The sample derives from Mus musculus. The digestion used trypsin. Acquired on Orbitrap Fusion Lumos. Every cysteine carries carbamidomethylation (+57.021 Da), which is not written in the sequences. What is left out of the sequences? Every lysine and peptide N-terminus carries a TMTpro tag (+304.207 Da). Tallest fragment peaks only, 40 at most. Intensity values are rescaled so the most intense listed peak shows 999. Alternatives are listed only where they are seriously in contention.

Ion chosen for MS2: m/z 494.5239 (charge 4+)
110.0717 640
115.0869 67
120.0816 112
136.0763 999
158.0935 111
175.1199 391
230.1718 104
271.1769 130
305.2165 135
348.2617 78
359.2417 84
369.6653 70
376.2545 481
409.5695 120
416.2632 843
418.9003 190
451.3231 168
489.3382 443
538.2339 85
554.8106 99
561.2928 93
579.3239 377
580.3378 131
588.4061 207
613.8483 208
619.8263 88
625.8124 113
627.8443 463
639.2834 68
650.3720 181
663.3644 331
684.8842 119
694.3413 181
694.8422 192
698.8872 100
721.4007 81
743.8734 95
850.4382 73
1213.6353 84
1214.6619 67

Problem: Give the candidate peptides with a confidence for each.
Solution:
#1 ALVHERDEAAYGALR 99%

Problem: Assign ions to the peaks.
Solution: 175.1199 [y1 +R], 359.2417 [y3 +AL], 416.2632 [y4 +G], 579.3239 [y5 +Y], 650.3720 [y6 +A], 721.4007 [y7 +A], 850.4382 [y8 +E], 561.2928 [y10++ +RD], 625.8124 [y11++ +E], 694.3413 [y12++ +H], 743.8734 [y13++ +V], 376.2545 [b1 +A], 489.3382 [b2 +L], 588.4061 [b3 +V], 627.8443 [b8++], 418.9003 [b8+++], 663.3644 [b9++ +A], 698.8872 [b10++ +A], 158.0935 [y1-NH3], 271.1769 [y2-NH3], 554.8106 [b7-NH3++], 348.2617 [a1], 110.0717 [Imm-H], 136.0763 [Imm-Y], 305.2165 [cleaved tag], 694.8422 [y12++ isotope]

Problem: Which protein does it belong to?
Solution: Proteasome activator complex subunit 2 (Psme2, P97372), residues 189 to 203.

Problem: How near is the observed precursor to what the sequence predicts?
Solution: With a calculated m/z of 494.5225, the error comes to +2.9 ppm.

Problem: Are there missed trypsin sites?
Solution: 1, C-terminal to R6.

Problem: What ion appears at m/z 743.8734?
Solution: The peak at m/z 743.8734 is assigned to y13++, which represents the last 13 residues (VHERDEAAYGALR), charge 2+.